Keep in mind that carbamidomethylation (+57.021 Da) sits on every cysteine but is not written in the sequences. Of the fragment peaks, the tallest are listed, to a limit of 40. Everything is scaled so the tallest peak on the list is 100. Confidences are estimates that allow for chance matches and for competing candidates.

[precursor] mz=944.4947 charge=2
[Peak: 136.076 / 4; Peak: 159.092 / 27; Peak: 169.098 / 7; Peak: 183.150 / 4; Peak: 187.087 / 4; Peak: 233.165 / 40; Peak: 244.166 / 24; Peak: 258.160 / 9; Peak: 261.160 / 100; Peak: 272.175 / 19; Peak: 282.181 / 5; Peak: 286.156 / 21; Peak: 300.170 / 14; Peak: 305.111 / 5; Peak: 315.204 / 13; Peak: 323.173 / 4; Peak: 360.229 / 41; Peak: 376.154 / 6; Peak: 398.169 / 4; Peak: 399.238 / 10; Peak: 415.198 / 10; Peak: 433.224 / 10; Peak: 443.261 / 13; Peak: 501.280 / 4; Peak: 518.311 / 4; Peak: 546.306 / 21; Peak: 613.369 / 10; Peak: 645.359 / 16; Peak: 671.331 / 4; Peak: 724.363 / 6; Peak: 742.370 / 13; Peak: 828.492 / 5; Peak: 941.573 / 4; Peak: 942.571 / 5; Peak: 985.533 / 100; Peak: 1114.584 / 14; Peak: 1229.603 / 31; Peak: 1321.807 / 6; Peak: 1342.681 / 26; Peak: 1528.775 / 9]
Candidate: IFVWLDEPGSVTTGAAPK, 99%
PTMs: none
Theoretical neutral mass: 1886.9778 Da
Error: -1.6 ppm
Share of listed intensity explained: 86%
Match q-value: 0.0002
Observed mass: 1886.975 Da
Order not fixed by the main ion series: I1-F2, P8-V11, G14-A15, P17-K18
Interpreted peaks:
- W immonium, 159.092
- int AP, 169.098
- a2, 233.165
- y2, 244.166
- int VW-CO, 258.160
- b2, 261.160
- int WL-CO, 272.175
- int VW, 286.156
- int WL, 300.170
- y3, 315.204
- b3, 360.229
- int VWL, 399.238
- int WLD, 415.198
- int FVW, 433.224
- y5, 443.261
- a4, 518.311
- b4, 546.306
- y7, 645.359
- y11, 985.533
- y12, 1114.584
- y13, 1229.603
- y14, 1342.681
- y15, 1528.775

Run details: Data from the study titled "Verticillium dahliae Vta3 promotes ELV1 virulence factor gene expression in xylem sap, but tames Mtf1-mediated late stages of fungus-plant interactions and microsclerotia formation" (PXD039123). The sample was taken from Verticillium dahliae JR2. The sample: strain: JR2; material: mycelium; medium: potato dextrose medium; time: 5 days growth; extract: GFP-Trap pull-down eluate. Digestion was done with trypsin. Measurements were performed with Q Exactive HF as the instrument. Fragment m/z values are singly charged equivalents where a charge could be assigned, and as recorded otherwise.